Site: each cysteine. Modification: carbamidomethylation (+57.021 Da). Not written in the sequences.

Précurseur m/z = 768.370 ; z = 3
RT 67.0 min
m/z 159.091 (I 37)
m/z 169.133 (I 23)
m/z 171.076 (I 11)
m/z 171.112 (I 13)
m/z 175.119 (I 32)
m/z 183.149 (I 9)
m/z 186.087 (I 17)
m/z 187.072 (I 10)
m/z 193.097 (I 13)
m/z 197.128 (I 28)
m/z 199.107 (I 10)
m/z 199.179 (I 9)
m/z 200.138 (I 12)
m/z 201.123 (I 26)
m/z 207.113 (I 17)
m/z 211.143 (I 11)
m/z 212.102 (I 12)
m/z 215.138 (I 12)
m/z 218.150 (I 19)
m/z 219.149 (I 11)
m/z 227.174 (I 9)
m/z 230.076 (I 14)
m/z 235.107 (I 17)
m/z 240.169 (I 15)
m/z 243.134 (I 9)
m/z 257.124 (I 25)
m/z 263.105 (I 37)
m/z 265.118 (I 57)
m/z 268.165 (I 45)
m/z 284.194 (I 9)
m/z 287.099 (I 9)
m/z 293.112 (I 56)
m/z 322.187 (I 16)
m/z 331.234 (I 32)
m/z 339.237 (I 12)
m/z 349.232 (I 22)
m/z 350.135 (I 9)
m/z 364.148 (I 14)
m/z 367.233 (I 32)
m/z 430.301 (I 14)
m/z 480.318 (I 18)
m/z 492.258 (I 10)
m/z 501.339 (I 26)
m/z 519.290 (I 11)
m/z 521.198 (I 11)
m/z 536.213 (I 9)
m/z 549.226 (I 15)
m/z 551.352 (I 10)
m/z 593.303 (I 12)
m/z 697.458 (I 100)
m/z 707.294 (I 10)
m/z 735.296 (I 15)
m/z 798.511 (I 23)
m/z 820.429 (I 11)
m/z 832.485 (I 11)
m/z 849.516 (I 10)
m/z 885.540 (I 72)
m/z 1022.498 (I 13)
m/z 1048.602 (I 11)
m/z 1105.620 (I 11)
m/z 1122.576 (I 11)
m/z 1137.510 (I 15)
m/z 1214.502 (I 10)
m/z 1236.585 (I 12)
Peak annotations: 218.150: y2 | 331.234: y3 | 430.301: y4 | 501.339: y5 | 697.458: y7 | 349.232: y7(2+) | 798.511: y8 | 885.540: y9 | 1048.602: y10 | 1105.620: y11 | 293.112: b2 | 364.148: b3 | 549.226: b5 | 200.138: y2-H2O | 201.123: y2-NH3 | 265.118: a2 | 169.133: int(PV-CO) | 171.112: int(VA) | 186.087: int(GQ) | 197.128: int(PV) | 199.107: int(TP) | 207.113: int(SF-CO) | 230.076: int(DN) | 235.107: int(SF) | 257.124: int(AGQ) | 268.165: int(PVA) | 284.194: int(AVL) | 287.099: int(DNG) | 350.135: int(SFD) | 367.233: int(PVAV) | 480.318: int(PVAVL) | 536.213: int(WSFD) | 551.352: int(PVAVLA) | 159.091: immonium W
Proposed peptide: YEAGQWSFDNGYSTPVAVLAK
Confidence: secure
Modifications: none; Explained intensity: 69%; Cleavages seen: 12 of 20; Taxon: Phaeodactylum tricornutum; Precursor neutral mass: 2302.088 Da

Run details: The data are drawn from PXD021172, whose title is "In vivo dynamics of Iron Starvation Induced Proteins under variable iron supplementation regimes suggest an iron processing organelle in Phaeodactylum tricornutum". Sample source (organism): Phaeodactylum tricornutum. The sample: material: cells. Digest: trypsin. Instrument of acquisition: Q Exactive Plus.